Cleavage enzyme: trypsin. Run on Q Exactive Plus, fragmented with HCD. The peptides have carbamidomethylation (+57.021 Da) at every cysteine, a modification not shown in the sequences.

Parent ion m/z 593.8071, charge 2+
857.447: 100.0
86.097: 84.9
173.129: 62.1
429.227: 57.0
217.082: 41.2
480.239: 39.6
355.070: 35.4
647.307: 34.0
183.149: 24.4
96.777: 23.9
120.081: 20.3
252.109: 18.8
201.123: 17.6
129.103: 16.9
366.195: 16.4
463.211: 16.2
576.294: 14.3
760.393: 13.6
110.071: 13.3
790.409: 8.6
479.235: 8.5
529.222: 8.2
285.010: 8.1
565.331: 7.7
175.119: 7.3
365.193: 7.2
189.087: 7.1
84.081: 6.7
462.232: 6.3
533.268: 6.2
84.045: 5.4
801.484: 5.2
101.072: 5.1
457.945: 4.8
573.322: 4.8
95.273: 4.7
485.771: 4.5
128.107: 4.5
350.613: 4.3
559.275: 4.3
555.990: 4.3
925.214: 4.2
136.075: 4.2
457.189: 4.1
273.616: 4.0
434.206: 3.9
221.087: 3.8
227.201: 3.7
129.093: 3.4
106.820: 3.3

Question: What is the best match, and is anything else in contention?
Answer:
  TDIPLNATGER	99%

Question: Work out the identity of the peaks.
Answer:
ion	m/z
imm(E-H2O)	84.05
imm(L/I)	86.10
y1	175.12
a2	189.09
b2	217.08
y8^2	429.23
y4	462.23
y9^2	485.77
y5	533.27
y6	647.31
y7	760.39
y8	857.45

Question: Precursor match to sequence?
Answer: The m/z calculates to 593.8068, so the error is +0.6 ppm.

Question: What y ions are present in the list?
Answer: y1, y4, y5, y6, y7, y8 and y9.